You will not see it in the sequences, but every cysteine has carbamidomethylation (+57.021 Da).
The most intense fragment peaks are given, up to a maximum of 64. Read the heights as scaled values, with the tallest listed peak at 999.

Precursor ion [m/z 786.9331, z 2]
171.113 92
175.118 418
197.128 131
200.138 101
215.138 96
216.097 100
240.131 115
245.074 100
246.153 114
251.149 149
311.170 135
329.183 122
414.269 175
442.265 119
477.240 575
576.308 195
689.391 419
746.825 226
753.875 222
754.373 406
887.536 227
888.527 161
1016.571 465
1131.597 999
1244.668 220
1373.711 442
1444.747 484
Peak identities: 175.118 y1 +R, 477.240 y5, 576.308 y6 +V, 689.391 y7 +L, 887.536 y9 +VV, 1016.571 y10 +E, 1131.597 y11 +D, 1244.668 y12 +I, 1373.711 y13 +E, 1444.747 y14 +A, 200.138 b2 +KA, 329.183 b3 +E, 442.265 b4 +I, 311.170 b3-H2O, 414.269 a4, 245.074 internal DE
Top hit: KAEIDEVVLVGGSTR, probability 99%
Molecular formula: C67H117N19O24; Precursor error: -0.2 ppm; Share of listed intensity explained: 74%; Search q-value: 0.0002; Precursor neutral mass: 1571.852 Da; Order taken from the database: G11-T14

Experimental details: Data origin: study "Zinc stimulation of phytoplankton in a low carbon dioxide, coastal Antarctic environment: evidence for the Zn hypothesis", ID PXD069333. Shipboard incubation experiments with natural coastal Antarctic phytoplankton communities tested whether zinc, iron and vitamin B12 limit growth. Seawater was amended with iron, zinc, B12, combinations, or the iron chelator desferrioxamine B, and the biomass was analysed by metaproteomics to detect zinc and iron stress proteins. Sample details: organism: marine phytoplankton community (marine metagenome); material: seawater particulate biomass on GFF filter; setting: coastal Antarctic surface ocean, shipboard incubation. The peptides come from proteins digested with trypsin. The data come from Orbitrap Fusion.